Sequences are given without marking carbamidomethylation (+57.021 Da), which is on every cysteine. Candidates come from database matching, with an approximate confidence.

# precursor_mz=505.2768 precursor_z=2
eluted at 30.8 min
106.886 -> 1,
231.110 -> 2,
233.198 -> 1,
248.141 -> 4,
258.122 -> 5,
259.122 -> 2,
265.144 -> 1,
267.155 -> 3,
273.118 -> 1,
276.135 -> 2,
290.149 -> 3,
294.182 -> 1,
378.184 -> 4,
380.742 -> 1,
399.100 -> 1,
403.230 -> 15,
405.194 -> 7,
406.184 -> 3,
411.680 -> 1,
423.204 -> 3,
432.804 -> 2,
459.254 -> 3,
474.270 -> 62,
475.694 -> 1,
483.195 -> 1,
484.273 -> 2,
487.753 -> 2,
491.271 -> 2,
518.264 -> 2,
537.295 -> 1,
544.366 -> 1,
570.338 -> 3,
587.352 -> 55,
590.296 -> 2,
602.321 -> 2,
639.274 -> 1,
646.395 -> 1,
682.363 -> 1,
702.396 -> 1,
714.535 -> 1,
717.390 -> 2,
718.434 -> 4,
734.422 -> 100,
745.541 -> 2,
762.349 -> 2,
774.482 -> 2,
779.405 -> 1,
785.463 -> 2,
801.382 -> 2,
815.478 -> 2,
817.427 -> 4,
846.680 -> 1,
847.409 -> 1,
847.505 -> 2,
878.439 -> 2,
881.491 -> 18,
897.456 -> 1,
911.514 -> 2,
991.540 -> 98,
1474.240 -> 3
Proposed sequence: QFFIAIDR
Certainty: 0.99
Also possible: none in contention
Modifications: none; Calculated monoisotopic mass: 1008.5393 Da; Intensity explained: 62%; Backbone bonds with an ion: 6 of 7; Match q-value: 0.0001; Protein match: RNA helicase (AM587_10009603, W2K4Z6); Location: 253-260
What each peak is: a2 at 248.141 | b2-18 at 258.122 | y2-17 at 273.118 | b2 at 276.135 | y2 at 290.149 | y5^2+ at 294.182 | y3 at 403.230 | b3-18 at 405.194 | b3 at 423.204 | y4 at 474.270 | y5 at 587.352 | b5-17 at 590.296 | b6-18 at 702.396 | y6-17 at 717.390 | y6 at 734.422 | b7-18 at 817.427 | y7 at 881.491

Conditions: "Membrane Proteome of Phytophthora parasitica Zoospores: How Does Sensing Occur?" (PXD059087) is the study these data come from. Biological source: Phytophthora nicotianae. Conditions of this sample: material: zoospore flagella membrane fraction; time: zoospore stage; medium: V8 liquid medium, then 2% water agar for 7 days, zoospores released in water; extract: membrane-enriched (Mem-PER), SDS-PAGE gel band in-gel tryptic digest. Protease for the digest: trypsin. Data were collected on timsTOF Pro.